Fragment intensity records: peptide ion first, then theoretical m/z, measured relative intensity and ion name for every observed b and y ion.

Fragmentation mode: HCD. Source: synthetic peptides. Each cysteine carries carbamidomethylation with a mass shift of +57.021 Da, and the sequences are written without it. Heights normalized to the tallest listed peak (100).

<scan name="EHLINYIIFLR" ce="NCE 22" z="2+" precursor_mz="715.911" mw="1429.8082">
<mass_to_charge>1256.704 1164.714 1051.630 996.551 938.546 883.467 824.503 770.383 661.440 651.390 607.320 548.355 493.277 435.271 380.193 288.203 267.109 175.119</mass_to_charge>
<intensity>6 89 75 10 91 12 27 8 24 27 10 23 34 32 79 9 100 14</intensity>
<label>"b10" "y9" "y8" "b8" "y7" "b7" "y6" "b6" "y5" "y10(2+)" "b5" "y4" "b4" "y3" "b3" "y2" "b2" "y1"</label>
</scan>

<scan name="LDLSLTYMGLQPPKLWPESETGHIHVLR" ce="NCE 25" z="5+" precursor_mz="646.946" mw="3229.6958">
<mass_to_charge>1235.634 1148.617 1107.575 1061.585 998.542 994.491 950.015 932.542 901.489 897.135 863.453 837.442 831.495 809.099 806.429 780.900 779.421 774.473 765.418 746.411 708.716 687.860 666.030 643.366 639.333 637.414 633.679 601.328 574.812 542.318 531.296 524.330 466.775 458.909 429.234 416.251 387.740 387.271 342.202 288.203 229.118 175.119</mass_to_charge>
<intensity>1 2 1 1 15 6 4 2 2 3 8 3 3 19 6 4 2 1 43 2 2 27 100 6 7 4 8 2 15 3 2 10 6 16 4 2 3 3 3 2 11 4</intensity>
<label>"b11" "y10" "b10" "y9" "y17(2+)" "b9" "y16(2+)" "y8" "y15(2+)" "y23(3+)" "y22(3+)" "y14(2+)" "y7" "y21(3+)" "b7" "y13(2+)" "b14(2+)" "y6" "y20(3+)" "y19(3+)" "y18(3+)" "y12(2+)" "y17(3+)" "b6" "y11(2+)" "y5" "y16(3+)" "y15(3+)" "y10(2+)" "b5" "y9(2+)" "y4" "y8(2+)" "y12(3+)" "b4" "y7(2+)" "y6(2+)" "y3" "b3" "y2" "b2" "y1"</label>
</scan>

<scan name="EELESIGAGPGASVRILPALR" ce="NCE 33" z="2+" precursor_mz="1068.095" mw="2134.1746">
<mass_to_charge>1679.896 1003.573 939.052 817.989 774.473 717.931 689.420 682.461 653.901 456.293 288.203 259.092 175.119</mass_to_charge>
<intensity>15 47 77 100 17 29 19 15 17 30 17 25 79</intensity>
<label>"b17" "y20(2+)" "y19(2+)" "y17(2+)" "y16(2+)" "y15(2+)" "y14(2+)" "y6" "y13(2+)" "y4" "y2" "b2" "y1"</label>
</scan>